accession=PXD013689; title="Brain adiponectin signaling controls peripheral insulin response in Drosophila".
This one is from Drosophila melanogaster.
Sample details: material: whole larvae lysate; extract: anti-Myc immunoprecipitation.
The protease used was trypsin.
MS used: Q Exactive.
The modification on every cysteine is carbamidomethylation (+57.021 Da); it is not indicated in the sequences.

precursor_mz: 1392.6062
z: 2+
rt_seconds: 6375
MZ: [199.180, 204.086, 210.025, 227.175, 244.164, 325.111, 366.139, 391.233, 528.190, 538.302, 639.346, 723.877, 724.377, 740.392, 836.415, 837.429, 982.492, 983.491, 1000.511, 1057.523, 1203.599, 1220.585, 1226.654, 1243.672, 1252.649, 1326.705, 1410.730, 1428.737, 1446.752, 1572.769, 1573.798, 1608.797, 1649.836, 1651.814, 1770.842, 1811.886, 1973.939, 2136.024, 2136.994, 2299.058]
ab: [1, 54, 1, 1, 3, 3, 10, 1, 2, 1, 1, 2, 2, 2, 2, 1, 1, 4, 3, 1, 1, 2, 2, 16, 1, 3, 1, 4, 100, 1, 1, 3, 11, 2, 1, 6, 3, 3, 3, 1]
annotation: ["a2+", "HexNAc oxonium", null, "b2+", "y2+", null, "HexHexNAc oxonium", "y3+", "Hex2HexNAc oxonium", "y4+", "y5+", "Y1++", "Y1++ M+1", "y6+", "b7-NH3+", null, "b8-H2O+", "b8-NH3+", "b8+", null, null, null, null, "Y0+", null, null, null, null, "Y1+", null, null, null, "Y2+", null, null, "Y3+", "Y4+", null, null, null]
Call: ILYN(+1540.53)TTFFPK (confidence 90%)
Calculated mass: 2783.1934 Da
Precursor mass error: +1.6 ppm
Cleavages seen: 6 of 9
Protein's organism: Drosophila melanogaster
Observed mass: 2783.198 Da
Order not fixed by the main ion series: Y3-N4, P9-K10